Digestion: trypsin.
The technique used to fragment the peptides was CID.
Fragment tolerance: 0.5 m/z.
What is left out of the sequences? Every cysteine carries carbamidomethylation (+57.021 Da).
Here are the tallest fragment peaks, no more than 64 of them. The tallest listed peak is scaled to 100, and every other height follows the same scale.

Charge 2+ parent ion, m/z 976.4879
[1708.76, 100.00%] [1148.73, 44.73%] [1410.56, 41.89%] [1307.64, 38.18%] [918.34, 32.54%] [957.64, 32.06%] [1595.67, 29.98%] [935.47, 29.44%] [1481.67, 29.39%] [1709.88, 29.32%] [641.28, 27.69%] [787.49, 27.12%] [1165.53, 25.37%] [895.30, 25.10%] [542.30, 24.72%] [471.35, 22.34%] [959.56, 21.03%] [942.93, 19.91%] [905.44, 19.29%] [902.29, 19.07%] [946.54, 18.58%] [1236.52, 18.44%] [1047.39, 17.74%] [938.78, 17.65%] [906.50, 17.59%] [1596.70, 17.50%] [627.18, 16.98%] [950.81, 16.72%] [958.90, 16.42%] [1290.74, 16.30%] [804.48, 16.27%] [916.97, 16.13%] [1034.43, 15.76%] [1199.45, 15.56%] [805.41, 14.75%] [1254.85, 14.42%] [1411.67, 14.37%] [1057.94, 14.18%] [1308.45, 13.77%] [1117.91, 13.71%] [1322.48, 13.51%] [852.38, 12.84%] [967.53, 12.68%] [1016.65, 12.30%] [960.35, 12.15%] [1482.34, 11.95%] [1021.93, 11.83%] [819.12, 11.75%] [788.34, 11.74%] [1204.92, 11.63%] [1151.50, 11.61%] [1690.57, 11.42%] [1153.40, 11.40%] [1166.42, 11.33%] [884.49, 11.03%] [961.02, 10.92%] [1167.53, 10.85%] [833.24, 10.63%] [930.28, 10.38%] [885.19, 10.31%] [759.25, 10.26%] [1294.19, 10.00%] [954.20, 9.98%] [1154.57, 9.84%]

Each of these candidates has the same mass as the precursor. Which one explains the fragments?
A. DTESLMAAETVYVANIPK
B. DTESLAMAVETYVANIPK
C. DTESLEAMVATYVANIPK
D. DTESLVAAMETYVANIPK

The answer is D. Series b and y, matched ions: 11 for A, 15 for B, 11 for C and 17 for D.

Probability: 0.99
Assigned peaks: b16 1708.76 | b13 1410.56 | y12 1307.64 | b9 918.34 | b15 1595.67 | b14 1481.67 | b16 M+1 1709.88 | y6 641.28 | y10 1165.53 | y5 542.30 | y4 471.35 | y8 905.44 | y11 1236.52 | b10 1047.39 | b15 M+1 1596.70 | b6-18 627.18 | y7 804.48 | y9 1034.43 | b13 M+1 1411.67 | y12 M+1 1308.45 | parent-18^2 967.53 | y10 M+1 1166.42 | a8 759.25